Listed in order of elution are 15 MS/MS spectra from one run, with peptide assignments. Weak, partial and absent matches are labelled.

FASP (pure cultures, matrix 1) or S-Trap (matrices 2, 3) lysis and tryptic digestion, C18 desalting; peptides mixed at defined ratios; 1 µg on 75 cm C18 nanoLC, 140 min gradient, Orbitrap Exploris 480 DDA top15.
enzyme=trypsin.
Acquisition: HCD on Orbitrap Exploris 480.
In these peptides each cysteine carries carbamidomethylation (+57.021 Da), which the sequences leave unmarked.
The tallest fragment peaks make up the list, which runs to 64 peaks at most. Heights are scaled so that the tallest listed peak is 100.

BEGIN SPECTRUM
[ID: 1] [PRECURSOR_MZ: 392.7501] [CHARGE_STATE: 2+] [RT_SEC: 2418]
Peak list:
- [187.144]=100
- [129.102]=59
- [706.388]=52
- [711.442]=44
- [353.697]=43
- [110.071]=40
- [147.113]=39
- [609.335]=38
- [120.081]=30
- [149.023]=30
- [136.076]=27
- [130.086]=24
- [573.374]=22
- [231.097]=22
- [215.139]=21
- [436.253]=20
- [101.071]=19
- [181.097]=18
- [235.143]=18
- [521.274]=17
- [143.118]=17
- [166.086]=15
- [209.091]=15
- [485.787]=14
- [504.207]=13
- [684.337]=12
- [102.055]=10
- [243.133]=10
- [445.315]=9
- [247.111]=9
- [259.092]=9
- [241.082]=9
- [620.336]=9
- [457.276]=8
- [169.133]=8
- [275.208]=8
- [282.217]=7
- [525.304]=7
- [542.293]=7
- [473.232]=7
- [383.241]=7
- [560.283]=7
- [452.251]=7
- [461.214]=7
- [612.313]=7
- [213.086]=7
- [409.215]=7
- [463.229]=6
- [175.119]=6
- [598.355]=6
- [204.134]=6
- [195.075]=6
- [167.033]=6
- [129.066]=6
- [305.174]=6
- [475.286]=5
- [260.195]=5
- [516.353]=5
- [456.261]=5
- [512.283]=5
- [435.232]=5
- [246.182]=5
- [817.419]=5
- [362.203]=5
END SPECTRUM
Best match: unidentified

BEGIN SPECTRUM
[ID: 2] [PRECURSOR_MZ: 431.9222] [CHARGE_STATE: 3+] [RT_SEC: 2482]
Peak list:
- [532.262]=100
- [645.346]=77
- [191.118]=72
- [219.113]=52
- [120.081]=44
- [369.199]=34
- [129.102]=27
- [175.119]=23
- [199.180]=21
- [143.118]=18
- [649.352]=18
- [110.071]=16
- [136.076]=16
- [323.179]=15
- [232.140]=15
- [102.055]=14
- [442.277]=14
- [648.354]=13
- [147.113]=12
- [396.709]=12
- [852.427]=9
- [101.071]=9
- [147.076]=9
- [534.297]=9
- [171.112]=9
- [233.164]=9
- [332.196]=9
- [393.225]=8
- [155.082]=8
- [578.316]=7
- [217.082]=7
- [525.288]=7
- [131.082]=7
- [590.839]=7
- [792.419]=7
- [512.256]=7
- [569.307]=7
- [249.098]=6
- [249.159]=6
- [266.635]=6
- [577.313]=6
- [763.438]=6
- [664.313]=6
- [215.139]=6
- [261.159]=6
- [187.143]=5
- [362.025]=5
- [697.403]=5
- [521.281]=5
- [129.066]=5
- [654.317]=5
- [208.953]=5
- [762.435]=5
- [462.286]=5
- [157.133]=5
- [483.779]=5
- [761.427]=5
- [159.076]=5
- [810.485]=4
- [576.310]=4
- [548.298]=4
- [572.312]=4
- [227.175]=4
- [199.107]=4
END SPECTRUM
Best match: LIEQIKGEHVK
Chance of being right: 90%
Calculated monoisotopic mass: 1292.7452 Da; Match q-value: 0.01
Annotation:
y1-H2O	129.102
a2	199.180
imm. H	110.071
imm. E	102.055
y1	147.113
imm. Q	101.071
y9^2	534.297
y9-H2O^2	525.288
y10^2	590.839
y5	569.307
y6	697.403
y7	810.485
b2	227.175

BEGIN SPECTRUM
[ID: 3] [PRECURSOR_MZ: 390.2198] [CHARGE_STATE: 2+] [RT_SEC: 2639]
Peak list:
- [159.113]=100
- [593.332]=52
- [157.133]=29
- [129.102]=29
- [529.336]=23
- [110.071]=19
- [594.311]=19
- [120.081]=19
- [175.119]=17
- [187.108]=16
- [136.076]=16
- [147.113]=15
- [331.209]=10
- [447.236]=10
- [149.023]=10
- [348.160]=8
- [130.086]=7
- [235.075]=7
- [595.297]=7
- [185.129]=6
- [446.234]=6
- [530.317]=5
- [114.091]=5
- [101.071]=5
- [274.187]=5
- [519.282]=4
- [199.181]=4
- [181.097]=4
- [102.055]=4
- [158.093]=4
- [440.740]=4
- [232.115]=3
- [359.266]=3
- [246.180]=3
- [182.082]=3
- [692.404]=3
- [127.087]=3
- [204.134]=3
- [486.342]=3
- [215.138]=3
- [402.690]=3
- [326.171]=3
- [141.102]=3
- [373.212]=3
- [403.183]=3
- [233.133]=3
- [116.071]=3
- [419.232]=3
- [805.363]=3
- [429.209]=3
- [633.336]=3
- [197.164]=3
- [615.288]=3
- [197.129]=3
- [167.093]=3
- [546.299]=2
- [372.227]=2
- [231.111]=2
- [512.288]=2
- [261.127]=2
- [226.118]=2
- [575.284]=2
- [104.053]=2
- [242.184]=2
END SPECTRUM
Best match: SVSM(ox)LVK
Chance of being right: 70%
Annotation:
a2	159.113
y5	593.332
y1-H2O	129.102
y5-CH4SO	529.336
b2	187.108
y1	147.113
SM(ox)L internal	348.160
y1-NH3	130.086
y3	359.266
y2	246.180
y6	692.404
b6	633.336
imm. M	104.053

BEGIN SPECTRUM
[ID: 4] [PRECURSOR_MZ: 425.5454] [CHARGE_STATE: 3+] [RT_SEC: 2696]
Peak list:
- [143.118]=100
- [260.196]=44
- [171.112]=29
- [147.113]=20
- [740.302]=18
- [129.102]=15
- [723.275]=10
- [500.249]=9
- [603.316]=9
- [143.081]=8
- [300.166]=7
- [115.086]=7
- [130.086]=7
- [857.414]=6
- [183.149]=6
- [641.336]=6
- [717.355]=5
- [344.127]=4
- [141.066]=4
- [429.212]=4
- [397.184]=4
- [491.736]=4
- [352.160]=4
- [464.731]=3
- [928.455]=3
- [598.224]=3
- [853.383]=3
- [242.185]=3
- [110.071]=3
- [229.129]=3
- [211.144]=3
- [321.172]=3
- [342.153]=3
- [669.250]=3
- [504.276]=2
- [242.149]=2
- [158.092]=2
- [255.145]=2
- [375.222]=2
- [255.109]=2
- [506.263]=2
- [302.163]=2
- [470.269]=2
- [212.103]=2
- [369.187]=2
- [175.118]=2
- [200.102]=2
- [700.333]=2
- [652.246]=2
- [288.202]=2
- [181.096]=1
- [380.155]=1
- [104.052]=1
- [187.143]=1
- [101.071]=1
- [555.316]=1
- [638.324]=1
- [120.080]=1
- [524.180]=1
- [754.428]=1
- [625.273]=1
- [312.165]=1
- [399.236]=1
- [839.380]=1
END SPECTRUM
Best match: no peptide assigned

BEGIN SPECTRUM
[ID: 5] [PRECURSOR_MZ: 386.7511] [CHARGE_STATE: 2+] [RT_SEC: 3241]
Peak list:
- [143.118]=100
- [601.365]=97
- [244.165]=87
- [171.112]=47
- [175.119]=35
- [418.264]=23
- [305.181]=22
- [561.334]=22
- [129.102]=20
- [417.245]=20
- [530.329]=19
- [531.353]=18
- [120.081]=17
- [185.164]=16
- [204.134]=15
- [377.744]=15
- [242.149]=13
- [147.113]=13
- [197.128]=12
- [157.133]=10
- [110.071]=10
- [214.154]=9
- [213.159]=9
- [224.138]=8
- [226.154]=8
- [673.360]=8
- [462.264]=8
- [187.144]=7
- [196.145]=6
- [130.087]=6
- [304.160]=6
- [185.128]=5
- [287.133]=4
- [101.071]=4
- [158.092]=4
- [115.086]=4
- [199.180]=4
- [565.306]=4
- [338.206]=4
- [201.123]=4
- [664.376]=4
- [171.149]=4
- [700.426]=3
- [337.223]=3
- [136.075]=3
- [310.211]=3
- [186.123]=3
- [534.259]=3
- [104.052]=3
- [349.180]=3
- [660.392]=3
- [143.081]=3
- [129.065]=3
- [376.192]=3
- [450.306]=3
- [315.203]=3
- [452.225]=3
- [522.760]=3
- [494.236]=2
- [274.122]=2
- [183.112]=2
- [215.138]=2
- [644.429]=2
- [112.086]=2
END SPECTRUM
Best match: QLILTGK
Chance of being right: 99%
Calculated monoisotopic mass: 771.4854 Da; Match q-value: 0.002
Annotation:
y4	418.264
y3	305.181
y1-H2O	129.102
y5	531.353
y2	204.134
precursor-H2O^2	377.744
b2	242.149
y1	147.113
a2	214.154
b2-H2O	224.138
y1-NH3	130.087
a1	101.071
b3-NH3	338.206
y4-NH3^2	201.123
b3-H2O	337.223
y2-H2O	186.123
b4-H2O	450.306
y6	644.429

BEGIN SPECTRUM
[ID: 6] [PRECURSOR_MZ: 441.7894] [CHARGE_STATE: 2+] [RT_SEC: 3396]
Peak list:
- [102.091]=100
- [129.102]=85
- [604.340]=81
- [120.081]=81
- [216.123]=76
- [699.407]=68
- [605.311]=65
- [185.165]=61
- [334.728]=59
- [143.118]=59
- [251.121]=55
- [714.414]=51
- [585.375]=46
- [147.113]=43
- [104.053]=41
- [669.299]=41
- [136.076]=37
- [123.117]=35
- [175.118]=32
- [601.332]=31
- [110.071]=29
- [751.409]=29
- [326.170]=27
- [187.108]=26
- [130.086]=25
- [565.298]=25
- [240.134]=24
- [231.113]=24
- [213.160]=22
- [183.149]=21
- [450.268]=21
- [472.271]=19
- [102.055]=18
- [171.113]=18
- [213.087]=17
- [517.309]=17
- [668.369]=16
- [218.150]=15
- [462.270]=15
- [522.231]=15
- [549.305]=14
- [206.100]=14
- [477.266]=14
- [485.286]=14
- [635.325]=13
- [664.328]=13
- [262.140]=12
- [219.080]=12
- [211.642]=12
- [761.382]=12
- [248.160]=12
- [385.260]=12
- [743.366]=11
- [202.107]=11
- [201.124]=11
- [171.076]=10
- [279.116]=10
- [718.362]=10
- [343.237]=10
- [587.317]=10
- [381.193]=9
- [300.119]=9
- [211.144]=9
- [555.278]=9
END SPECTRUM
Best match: unassigned

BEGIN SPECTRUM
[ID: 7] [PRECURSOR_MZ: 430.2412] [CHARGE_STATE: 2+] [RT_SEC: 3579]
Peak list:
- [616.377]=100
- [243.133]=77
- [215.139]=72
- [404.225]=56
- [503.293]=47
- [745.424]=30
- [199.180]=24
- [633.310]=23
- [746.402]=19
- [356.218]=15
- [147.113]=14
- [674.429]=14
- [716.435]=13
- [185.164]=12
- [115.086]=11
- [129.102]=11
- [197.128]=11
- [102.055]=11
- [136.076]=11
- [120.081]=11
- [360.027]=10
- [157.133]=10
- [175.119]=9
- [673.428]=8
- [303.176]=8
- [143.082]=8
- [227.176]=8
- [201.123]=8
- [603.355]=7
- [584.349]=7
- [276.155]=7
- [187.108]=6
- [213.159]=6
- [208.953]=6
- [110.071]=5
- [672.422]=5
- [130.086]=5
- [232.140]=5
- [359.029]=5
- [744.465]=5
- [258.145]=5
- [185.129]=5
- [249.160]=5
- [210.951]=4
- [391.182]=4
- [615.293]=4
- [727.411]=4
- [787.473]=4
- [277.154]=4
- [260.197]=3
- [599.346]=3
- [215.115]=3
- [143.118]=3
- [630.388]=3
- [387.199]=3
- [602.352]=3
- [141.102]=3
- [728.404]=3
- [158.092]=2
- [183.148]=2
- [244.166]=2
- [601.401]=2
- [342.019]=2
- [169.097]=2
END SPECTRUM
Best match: LLEIDEK
Chance of being right: 90%
Calculated monoisotopic mass: 858.4698 Da; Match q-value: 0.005
Annotation:
a2	199.180
y5	633.310
b3	356.218
y1	147.113
y1-H2O	129.102
imm. E	102.055
b2	227.176
y2	276.155
y1-NH3	130.086
y2-H2O	258.145
y3	391.182
y5-H2O	615.293

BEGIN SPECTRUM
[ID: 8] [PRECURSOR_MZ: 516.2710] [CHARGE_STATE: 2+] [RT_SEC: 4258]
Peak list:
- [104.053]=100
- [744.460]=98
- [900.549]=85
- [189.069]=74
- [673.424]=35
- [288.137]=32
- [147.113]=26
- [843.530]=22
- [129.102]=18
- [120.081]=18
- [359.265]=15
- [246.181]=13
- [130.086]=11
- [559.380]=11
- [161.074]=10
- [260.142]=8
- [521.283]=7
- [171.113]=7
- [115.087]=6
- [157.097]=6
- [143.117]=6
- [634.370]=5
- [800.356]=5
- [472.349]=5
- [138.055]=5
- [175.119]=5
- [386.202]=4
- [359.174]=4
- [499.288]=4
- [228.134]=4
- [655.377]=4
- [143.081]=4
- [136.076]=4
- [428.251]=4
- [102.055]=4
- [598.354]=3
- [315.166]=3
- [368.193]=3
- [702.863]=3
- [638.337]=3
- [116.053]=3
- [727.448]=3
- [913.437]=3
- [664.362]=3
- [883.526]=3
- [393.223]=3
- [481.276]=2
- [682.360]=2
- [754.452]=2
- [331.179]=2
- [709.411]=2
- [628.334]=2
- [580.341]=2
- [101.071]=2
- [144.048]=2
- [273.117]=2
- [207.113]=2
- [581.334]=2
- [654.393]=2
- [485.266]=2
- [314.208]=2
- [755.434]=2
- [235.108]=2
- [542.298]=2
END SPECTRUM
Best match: unknown
Some peaks fit a peptide that may have been co-isolated: MGVANSILVK/2 at m/z 516.30, with y1 147.113, b2 189.069, y2 246.181, b3 288.137, b4 359.174, y3 359.265, y4 472.349, y5 559.380, y6 673.424, y7 744.460, y8 843.530, y9 900.549

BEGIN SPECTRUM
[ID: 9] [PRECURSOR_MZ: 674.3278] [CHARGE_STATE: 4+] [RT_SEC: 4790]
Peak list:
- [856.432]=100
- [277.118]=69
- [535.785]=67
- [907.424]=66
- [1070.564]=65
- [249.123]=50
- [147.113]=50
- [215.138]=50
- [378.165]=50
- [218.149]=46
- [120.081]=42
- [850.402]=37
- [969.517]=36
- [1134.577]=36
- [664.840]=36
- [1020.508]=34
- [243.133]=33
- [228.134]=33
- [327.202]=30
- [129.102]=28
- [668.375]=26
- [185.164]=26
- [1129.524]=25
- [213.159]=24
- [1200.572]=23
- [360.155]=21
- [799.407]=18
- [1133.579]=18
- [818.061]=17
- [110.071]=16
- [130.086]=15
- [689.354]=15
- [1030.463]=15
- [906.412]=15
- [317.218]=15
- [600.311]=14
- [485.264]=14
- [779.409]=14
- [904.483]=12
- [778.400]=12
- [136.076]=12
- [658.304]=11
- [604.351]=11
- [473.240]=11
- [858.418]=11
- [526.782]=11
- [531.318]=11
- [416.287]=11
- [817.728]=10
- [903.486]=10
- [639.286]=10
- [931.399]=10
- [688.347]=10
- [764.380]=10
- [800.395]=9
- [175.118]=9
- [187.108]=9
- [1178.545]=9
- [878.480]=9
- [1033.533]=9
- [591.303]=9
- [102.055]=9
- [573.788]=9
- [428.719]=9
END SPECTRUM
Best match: unidentified

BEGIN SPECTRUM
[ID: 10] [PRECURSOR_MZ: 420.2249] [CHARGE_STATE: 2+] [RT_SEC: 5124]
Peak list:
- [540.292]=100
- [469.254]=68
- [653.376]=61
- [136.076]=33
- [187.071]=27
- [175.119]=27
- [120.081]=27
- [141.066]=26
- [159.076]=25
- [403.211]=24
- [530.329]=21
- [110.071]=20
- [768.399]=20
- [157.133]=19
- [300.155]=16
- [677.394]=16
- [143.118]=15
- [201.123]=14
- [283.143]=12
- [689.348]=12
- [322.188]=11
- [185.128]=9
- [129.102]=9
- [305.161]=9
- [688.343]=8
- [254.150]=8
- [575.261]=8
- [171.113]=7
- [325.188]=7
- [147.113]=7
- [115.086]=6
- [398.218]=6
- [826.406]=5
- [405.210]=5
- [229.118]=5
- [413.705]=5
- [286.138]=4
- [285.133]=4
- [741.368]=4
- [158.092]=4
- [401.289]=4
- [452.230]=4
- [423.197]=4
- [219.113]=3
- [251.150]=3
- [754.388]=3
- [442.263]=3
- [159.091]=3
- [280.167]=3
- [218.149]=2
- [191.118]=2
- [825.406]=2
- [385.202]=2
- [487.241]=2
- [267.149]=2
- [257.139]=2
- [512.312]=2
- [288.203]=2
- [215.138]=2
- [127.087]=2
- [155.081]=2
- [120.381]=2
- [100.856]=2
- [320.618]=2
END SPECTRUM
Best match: ADLAFFR
Chance of being right: 95%
Calculated monoisotopic mass: 838.4337 Da; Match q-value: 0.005
Annotation:
y4	540.292
y3	469.254
y5	653.376
b2	187.071
y1	175.119
imm. F	120.081
a2	159.076
y6	768.399
LA-CO internal	157.133
b3	300.155
DL-CO internal	201.123
y2	322.188
LA internal	185.128
y2-NH3	305.161
DL internal	229.118
y1-NH3	158.092
y3-NH3	452.230
AF internal	219.113
AF-CO internal	191.118
Likely interfering peptide: VALFHLGDPMR/3 at m/z 419.23, with b2 171.113, y3 403.211, y5 575.261, y6 688.343, y7 825.406

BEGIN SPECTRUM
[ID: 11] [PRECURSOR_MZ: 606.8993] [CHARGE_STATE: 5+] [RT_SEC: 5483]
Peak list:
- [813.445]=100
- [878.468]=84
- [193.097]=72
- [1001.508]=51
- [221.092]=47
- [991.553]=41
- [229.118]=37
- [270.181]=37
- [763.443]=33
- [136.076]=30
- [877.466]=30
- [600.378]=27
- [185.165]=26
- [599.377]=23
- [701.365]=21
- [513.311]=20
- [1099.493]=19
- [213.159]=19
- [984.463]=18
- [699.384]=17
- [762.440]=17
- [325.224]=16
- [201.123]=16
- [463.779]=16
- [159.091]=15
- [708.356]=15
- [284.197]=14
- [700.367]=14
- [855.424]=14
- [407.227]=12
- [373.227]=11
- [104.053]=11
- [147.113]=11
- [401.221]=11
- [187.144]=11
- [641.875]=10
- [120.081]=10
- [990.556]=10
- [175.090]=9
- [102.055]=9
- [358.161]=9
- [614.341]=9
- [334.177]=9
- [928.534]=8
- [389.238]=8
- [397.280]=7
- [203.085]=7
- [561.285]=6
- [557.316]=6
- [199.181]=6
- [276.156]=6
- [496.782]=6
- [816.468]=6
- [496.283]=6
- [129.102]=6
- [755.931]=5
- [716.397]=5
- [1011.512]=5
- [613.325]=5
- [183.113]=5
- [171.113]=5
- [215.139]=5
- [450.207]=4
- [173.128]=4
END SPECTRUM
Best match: MATLDAYSGHADASELDAWVAGREPIRK
Chance of being right: 90%
Calculated monoisotopic mass: 3029.4665 Da; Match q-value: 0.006
Annotation:
imm. Y	136.076
y9^2	513.311
y12^2	699.384
y8^2	463.779
imm. W	159.091
imm. M	104.053
y1	147.113
y11^2	641.875
a2	175.090
imm. E	102.055
b2	203.085
y1-H2O	129.102
y13^2	755.931
Likely interfering peptide: GYIDYPILEK/2 at m/z 605.82, with b2 221.092, y2 276.156, b3 334.177, y3 389.238, y5 599.377, y6 762.440, y7 877.466, y8 990.556

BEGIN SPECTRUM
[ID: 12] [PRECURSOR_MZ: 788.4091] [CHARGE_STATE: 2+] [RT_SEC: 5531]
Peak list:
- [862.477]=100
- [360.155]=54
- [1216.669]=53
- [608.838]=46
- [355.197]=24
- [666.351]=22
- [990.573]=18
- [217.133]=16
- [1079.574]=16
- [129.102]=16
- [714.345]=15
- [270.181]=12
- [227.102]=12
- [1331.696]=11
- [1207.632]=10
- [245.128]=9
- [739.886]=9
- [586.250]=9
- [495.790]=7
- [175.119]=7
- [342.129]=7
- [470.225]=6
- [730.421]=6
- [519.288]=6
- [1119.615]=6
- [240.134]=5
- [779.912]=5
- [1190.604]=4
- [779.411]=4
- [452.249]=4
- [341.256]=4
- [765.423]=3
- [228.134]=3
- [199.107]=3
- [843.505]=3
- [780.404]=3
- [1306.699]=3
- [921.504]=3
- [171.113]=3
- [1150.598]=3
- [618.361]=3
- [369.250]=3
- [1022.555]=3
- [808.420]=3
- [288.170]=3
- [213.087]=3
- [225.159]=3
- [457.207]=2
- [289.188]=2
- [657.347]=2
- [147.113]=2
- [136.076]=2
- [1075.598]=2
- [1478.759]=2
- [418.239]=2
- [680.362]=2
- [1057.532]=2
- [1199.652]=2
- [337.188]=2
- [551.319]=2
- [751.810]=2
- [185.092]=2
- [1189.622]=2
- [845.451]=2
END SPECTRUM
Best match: no peptide assigned
Some peaks fit a peptide that may have been co-isolated: LGVVQGTLQEVYAAK/2 at m/z 788.44, with y1 147.113, b2 171.113, b3 270.181, y3 289.188, b4 369.250, y4 452.249, y5 551.319, y6 680.362, y7 808.420, y8 921.504, y9 1022.555, y10 1079.574, y11 1207.632, y12 1306.699

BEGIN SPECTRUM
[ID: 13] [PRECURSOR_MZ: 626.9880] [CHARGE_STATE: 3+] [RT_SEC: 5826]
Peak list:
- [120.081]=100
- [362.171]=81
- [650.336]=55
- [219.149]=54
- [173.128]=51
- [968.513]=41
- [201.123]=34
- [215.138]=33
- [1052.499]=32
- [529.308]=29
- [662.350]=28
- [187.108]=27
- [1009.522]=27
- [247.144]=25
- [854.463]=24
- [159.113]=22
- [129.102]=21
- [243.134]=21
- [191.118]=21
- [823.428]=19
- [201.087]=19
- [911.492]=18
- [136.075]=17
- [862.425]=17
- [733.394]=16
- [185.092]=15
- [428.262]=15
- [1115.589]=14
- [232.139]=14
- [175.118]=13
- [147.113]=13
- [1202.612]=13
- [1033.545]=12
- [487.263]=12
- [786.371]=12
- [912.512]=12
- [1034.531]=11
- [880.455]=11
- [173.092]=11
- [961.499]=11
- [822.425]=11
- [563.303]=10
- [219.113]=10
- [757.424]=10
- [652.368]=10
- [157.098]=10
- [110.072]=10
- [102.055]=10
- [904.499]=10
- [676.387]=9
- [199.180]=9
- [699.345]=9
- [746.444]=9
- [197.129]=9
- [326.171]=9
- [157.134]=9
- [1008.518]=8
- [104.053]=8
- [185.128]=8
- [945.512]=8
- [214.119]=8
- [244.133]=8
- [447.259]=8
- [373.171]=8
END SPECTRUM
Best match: no peptide assigned

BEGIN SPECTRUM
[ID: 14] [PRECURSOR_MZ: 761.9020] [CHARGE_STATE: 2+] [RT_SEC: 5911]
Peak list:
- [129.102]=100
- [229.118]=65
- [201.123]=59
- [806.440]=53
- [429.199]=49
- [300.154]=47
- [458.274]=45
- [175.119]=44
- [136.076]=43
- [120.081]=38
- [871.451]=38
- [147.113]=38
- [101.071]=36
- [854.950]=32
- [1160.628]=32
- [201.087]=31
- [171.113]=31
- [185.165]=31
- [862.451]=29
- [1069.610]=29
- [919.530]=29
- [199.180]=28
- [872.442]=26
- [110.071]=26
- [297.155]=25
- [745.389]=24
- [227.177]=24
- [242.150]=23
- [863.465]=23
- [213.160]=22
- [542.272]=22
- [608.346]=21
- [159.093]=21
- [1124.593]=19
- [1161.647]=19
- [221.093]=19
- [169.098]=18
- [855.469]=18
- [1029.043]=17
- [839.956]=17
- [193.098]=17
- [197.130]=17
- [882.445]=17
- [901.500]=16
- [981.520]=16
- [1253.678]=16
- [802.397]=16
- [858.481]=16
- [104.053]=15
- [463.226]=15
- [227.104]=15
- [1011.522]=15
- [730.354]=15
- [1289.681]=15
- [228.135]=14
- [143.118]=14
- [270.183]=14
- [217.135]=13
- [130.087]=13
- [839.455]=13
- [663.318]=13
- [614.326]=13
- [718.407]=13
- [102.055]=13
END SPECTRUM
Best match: no reliable match

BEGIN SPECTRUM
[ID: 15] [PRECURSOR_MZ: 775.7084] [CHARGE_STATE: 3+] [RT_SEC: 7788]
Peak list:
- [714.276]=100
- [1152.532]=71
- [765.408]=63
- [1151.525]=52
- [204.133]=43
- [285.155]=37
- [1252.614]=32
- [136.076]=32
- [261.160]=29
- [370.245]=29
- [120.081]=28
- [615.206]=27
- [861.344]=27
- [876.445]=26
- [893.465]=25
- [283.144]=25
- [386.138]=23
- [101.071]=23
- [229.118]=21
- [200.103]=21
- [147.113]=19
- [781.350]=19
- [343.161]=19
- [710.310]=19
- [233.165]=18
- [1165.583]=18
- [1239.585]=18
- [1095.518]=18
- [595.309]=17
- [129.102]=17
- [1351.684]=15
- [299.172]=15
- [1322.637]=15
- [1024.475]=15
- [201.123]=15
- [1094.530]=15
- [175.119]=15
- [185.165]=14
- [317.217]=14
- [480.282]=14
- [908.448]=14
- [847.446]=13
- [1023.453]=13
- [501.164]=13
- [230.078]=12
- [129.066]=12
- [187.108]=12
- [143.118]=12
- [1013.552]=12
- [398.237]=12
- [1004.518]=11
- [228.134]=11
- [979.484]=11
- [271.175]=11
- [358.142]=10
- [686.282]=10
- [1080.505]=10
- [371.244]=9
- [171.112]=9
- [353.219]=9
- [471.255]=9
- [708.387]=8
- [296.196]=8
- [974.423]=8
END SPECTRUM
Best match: no reliable match
Some peaks fit a peptide that may have been co-isolated: AGVGIGADDAAYAAAGAK/2 at m/z 774.89, with b2 129.066, y1 147.113, b3 228.134, b4 285.155, b5 398.237, y10 908.448, y13 1151.525